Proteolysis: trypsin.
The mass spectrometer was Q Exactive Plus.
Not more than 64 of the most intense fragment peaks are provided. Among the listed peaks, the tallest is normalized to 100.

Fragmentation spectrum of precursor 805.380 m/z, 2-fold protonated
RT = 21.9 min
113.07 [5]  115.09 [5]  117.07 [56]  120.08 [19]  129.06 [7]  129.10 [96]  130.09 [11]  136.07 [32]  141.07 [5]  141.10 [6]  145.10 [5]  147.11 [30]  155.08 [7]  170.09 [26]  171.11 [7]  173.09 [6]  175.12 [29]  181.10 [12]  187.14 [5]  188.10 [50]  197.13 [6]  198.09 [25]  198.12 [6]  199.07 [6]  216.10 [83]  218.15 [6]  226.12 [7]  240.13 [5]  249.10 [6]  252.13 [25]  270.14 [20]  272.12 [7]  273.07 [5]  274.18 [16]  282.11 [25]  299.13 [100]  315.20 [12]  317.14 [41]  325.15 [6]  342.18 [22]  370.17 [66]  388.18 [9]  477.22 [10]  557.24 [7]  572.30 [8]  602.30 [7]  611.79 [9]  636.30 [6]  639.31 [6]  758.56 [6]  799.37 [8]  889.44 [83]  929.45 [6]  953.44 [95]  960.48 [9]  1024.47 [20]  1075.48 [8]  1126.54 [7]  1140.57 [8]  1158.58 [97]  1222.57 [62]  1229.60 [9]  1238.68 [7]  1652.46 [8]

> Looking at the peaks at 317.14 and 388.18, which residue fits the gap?
The step is 71.04; alanine (A) has residue mass 71.04 and matches it.

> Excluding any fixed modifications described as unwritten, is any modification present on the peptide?
Yes. The peptide carries the following: oxidation on M14.

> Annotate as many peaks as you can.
{"147.11": "y1 +K", "218.15": "y2 +A", "315.20": "y3 +P", "636.30": "y6 +SSM(+15.99)", "799.37": "y7 +Y", "953.44": "y9 +PG", "477.22": "y9²⁺", "1024.47": "y10 +A", "1222.57": "y12 +PT", "611.79": "y12²⁺", "216.10": "b3 +GSA", "317.14": "b4 +T", "388.18": "b5 +A", "129.10": "y1-H2O", "130.09": "y1-NH3", "572.30": "y6-CH4SO", "889.44": "y9-CH4SO", "960.48": "y10-CH4SO", "1158.58": "y12-CH4SO", "198.09": "b3-H2O", "299.13": "b4-H2O", "370.17": "b5-H2O", "639.31": "b8-H2O", "117.07": "a2", "188.10": "a3", "145.10": "int AT-CO", "155.08": "int PG", "173.09": "int AT", "226.12": "int APG", "252.13": "int TAP-H2O", "270.14": "int TAP", "136.07": "imm Y"}

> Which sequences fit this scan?
GSATAPTAPGYSSM(+15.99)PAK
Certainty: near certain